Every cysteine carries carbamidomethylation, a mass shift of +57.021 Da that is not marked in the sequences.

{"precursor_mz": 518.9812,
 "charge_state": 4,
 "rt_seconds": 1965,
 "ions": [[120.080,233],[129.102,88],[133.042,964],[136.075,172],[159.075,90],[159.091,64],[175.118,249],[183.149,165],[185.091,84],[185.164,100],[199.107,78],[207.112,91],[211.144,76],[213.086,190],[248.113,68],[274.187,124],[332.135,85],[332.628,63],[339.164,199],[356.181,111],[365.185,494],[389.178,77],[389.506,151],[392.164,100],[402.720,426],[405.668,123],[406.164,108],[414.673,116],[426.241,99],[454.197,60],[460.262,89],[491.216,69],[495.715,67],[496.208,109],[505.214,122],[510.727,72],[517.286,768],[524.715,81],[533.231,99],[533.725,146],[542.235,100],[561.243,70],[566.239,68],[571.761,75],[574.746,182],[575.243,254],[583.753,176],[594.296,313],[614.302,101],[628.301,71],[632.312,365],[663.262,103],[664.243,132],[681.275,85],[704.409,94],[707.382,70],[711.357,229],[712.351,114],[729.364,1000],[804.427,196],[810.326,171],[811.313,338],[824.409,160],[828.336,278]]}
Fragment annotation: {"120.080": "imm(F)", "133.042": "imm(C(cam))", "136.075": "imm(Y)", "159.075": "int TG", "159.091": "imm(W)", "175.118": "y(1)", "185.091": "int PD-CO", "199.107": "int PT", "213.086": "int PD", "248.113": "b(2)-H2O", "274.187": "y(2)", "332.135": "b(5)-H2O^2", "332.628": "b(5)-NH3^2", "356.181": "y(6)-H2O^2", "365.185": "y(6)^2", "405.668": "b(6)-H2O^2", "406.164": "b(6)-NH3^2", "414.673": "b(6)^2", "454.197": "b(7)-H2O^2", "460.262": "y(3)", "505.214": "b(8)-NH3^2", "517.286": "y(4)", "533.231": "b(9)-H2O^2", "533.725": "b(9)-NH3^2", "542.235": "b(9)^2", "566.239": "b(4)", "583.753": "b(10)-H2O^2", "614.302": "y(5)-H2O", "632.312": "y(5)", "663.262": "b(5)-H2O", "664.243": "b(5)-NH3", "681.275": "b(5)", "711.357": "y(6)-H2O", "729.364": "y(6)", "810.326": "b(6)-H2O", "811.313": "b(6)-NH3", "828.336": "b(6)"}
Assignment: QHYHDFPTGTCPDGWVR (0.99)
Modified residues: only the fixed ones
Formula: C92H125N27O27S
Calculated mass: 2071.8959 Da
Share of listed intensity explained: 69%
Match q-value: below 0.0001
Protein's organism: Caenorhabditis elegans
Observed mass: 2071.896 Da
Stretches of unproven order: Q1-H4, P7-G9, T10-C11

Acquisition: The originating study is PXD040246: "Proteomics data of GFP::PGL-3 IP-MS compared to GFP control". Sampled organism(s): Caenorhabditis elegans. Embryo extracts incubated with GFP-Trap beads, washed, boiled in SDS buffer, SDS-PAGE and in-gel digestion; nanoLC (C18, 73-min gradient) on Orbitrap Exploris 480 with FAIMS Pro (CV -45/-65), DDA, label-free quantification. Protein digestion was performed with trypsin. Peptides were fragmented with HCD and the spectra were recorded on Orbitrap Exploris 480.